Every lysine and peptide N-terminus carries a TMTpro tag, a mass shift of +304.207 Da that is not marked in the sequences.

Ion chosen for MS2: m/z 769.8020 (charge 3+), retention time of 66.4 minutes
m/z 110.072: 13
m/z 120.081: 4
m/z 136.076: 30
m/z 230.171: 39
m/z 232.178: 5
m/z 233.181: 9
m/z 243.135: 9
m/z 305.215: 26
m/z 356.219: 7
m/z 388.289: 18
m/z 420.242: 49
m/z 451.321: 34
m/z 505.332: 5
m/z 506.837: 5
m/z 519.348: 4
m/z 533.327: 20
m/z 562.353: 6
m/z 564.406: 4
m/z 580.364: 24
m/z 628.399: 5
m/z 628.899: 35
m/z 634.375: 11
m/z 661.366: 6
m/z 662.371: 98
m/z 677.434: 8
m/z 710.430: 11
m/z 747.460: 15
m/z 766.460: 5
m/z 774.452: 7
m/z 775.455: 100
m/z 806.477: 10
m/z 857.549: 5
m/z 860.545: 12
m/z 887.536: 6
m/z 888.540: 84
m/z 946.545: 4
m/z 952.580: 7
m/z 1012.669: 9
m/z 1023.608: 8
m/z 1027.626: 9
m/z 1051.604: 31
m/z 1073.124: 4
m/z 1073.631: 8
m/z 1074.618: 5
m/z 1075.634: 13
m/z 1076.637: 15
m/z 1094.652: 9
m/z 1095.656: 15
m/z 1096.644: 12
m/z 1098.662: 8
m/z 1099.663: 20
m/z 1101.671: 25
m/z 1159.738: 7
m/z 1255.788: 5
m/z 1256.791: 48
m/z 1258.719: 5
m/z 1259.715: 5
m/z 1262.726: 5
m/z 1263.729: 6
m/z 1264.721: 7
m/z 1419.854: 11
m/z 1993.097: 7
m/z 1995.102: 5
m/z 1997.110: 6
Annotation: {"y1": 451.32, "y2": 580.36, "y3": 1012.67, "y3^2+": 506.84, "y4": 1159.74, "y5": 1256.79, "y5^2+": 628.90, "y6": 1419.85, "y6^2+": 710.43, "b1": 420.24, "b2": 533.33, "b3": 662.37, "b4": 775.46, "b5": 888.54, "b6": 1051.60, "y2-18": 562.35, "a2": 505.33, "a3": 634.38, "a4": 747.46, "a5": 860.55, "a6": 1023.61, "int. LE": 243.14, "int. LEL": 356.22, "int. PFK": 677.43, "int. PFKE": 806.48, "imm F": 120.08, "imm Y": 136.08, "tag ion": 305.22}
Top candidate: DLELLYPFKEK (prob. 0.99)
Calculated monoisotopic mass: 2306.3708 Da; Share of listed intensity explained: 69%; Protein: Epoxide hydrolase 1 (Ephx1, Q9D379); Organism: Mus musculus; Measured neutral mass: 2306.384 Da

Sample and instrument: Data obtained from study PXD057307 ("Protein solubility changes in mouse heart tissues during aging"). The biological material was derived from Mus musculus. Enzyme: trypsin. Spectra were acquired by HCD fragmentation; the instrument was Q Exactive HF.